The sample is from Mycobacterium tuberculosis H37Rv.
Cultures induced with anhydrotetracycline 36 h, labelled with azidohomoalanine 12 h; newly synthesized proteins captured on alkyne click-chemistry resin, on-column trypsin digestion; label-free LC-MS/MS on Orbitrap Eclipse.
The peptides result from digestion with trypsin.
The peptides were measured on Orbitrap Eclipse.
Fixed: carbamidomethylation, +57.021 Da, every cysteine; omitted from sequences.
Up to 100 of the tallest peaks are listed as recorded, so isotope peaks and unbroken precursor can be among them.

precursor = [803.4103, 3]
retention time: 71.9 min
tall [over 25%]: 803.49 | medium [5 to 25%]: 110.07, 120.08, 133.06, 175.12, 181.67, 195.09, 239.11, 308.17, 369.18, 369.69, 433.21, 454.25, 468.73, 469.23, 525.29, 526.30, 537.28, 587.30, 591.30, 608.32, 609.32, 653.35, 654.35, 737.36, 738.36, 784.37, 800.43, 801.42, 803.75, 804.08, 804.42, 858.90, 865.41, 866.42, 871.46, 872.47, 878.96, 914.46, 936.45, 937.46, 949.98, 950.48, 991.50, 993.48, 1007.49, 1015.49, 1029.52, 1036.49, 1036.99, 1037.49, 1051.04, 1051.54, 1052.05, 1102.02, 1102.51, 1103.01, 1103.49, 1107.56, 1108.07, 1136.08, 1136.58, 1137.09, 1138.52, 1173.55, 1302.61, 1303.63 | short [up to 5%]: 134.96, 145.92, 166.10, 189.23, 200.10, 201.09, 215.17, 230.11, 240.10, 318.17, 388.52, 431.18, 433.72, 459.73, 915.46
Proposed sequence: HGLAMAAAGAGIVDVGGESSRPGATR (confidence 0.90)
Modified residues: none
Explained intensity: 20%
Cleavages seen: 9 of 25
From protein: Dihydropteroate synthase (folP1, P9WND1)
Position in protein: 34-59
Species: Mycobacterium tuberculosis
Assignments:
587.30,y(12) 2+
110.07,immonium H
949.98,y(21) 2+
1108.07,y(24) 2+ 13C
1051.54,y(23) 2+ 13C
1051.04,y(23) 2+
175.12,y(1)
950.48,y(21) 2+ 13C
1136.08,y(25) 2+
1015.49,y(22) 2+
914.46,y(20) 2+
195.09,b(2)
308.17,b(3)
878.96,y(19) 2+
1107.56,y(24) 2+
1136.58,y(25) 2+ 13C
200.10,int(AAG)
230.11,int(GAT)